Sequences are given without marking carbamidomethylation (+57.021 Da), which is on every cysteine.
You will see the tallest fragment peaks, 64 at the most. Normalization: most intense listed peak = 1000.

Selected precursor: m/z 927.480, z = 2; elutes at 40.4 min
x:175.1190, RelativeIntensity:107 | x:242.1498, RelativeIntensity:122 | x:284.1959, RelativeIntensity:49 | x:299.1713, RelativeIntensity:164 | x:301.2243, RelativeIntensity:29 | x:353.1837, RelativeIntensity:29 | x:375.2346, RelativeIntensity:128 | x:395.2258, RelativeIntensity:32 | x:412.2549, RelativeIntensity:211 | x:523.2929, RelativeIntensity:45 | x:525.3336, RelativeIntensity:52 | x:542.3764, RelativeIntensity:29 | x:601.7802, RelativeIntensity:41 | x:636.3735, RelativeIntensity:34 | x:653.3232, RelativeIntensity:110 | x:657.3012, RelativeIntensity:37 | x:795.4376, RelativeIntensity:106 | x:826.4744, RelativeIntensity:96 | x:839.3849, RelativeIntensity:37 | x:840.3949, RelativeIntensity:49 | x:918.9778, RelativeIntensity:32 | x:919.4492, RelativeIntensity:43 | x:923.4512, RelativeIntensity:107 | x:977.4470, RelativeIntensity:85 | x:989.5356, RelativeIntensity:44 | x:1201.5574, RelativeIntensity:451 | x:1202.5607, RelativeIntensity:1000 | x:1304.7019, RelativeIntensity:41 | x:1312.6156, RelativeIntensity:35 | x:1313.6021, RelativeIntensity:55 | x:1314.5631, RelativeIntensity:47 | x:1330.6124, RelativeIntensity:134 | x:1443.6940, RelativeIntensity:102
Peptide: IGLQLQPQHADYDSIR
Confidence in the match: near certain
Mods: none
Calculated monoisotopic mass: 1852.9432 Da
Explained intensity: 37%
Source protein: Luciferase-like domain-containing protein (RAM_11815, A0A9R0NUG8)
Location: 8-23
Protein's organism: Amycolatopsis mediterranei
Measured neutral mass: 1852.945 Da
Peak assignments:
175.1190  y1
284.1959  b3
299.1713  int. GLQ
375.2346  y3
395.2258  b4-17
412.2549  b4
525.3336  b5
636.3735  b6-17
653.3232  y5
839.3849  y7
1201.5574  y10

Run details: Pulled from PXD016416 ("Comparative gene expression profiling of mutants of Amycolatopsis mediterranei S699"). This one is from Amycolatopsis mediterranei S699. The sample: material: cells. Protein digestion was performed with trypsin. Data acquired on Q Exactive.